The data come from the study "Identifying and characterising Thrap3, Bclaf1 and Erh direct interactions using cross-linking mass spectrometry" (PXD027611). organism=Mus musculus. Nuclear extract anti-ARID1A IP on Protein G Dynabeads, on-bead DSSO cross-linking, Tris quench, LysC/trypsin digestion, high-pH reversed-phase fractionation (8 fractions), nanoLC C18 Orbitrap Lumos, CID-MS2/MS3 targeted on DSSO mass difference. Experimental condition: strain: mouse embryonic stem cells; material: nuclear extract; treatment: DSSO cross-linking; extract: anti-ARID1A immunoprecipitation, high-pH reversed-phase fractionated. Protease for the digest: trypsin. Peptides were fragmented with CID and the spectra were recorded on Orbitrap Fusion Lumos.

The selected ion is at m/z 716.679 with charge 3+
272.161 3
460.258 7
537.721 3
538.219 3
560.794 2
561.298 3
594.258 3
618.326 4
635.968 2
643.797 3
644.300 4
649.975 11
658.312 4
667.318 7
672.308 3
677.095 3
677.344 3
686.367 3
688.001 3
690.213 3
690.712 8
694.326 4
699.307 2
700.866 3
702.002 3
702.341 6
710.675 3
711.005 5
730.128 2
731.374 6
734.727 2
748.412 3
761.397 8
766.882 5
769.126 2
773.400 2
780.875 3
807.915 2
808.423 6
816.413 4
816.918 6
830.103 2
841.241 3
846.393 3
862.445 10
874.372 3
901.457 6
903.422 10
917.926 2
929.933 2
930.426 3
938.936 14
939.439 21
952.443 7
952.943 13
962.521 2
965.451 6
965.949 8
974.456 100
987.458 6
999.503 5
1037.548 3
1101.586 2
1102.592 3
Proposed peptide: SIAANMTFAEIVTPFNIDR + a calcium ion in place of two protons (+37.947 Da) (site open)
Confidence in the match: possible
Measured neutral mass: 2147.015 Da
Fragment matches: 272.161 = b3, 649.975 = y17(3+), 672.308 = b7-NH3, 710.675 = precursor-H2O(3+), 711.005 = precursor-NH3(3+), 761.397 = y6, 780.875 = y13(2+), 846.393 = y14(2+), 862.445 = y7, 903.422 = y15(2+), 929.933 = y16-H2O(2+), 930.426 = y16-NH3(2+), 938.936 = y16(2+), 939.439 = y16(2+) 13C, 965.451 = y17-H2O(2+), 965.949 = y17-NH3(2+), 974.456 = y17(2+)